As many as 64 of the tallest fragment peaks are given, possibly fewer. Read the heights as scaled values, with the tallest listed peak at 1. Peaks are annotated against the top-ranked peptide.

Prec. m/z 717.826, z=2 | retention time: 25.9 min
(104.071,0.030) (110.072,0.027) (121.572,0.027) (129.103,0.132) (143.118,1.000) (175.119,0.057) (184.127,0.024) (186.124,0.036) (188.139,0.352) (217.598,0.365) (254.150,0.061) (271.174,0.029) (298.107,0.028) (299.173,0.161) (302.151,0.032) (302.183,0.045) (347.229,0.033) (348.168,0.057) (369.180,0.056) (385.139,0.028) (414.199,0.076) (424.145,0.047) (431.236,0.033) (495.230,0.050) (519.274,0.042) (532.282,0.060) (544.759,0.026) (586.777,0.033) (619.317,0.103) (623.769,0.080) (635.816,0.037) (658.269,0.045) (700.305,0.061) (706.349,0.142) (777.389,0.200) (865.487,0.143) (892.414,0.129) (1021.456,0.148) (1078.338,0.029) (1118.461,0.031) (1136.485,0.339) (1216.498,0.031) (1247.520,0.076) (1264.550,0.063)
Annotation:
y1 +R 175.119
y3 +QQ 431.236
y4 +T 532.282
y5 +S 619.317
y6 +S 706.349
y7 +A 777.389
y8 +D 892.414
y9 +E 1021.456
y10 +D 1136.485
y11 +Q 1264.550
b2 +[Carbamidomethyl]-LQ 299.173
b3 +D 414.199
b5 +ED 658.269
y11-NH3 1247.520
y11-H2O^2 623.769
a1 143.118
a2 271.174
Best hit: [Carbamidomethyl]-LQDEDASSTQQR [90%]
Chemical formula: C55H91N19O26
Calculated mass: 1433.6383 Da
Intensity explained: 59%
Organism: Homo sapiens
Neutral mass: 1433.637 Da
Order not shown by the fragments: none

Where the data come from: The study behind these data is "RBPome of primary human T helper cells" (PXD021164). The sample analysed here came from Homo sapiens. For digestion, trypsin was used. MS instrument: Q Exactive HF | fragmentation: HCD.